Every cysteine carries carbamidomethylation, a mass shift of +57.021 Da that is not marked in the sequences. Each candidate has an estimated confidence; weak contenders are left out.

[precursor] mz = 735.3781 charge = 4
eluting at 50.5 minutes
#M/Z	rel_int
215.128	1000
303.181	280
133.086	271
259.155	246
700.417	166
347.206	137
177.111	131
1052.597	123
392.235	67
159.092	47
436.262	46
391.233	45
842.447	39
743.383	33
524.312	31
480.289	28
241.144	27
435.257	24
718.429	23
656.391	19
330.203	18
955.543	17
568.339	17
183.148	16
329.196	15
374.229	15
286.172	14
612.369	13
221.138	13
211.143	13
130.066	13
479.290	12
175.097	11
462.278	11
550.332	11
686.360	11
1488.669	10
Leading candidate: TNSGWVVHTYDVEVWLPLVGPWEVR
Probability: 90%
Chemical formula: C139H200N34O37 | Theoretical neutral mass: 2937.4814 Da | Bond coverage: 6 of 24 | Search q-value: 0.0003 | Species: Cucumis melo | Neutral mass: 2937.483 Da | Stretches of unproven order: T1-E13, V14-L16, P21-R25
Peak identities:
y9 1052.597
immonium W 159.092
y7 842.447
y6 743.383
y8 955.543
y5 686.360
b13 1488.669

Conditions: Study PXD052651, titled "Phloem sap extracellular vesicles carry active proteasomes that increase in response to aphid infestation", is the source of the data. Sample from Cucumis melo var. momordica. Sample details: material: phloem sap extracellular vesicles. Digested with trypsin. Measurements were performed with TripleTOF 5600 as the instrument.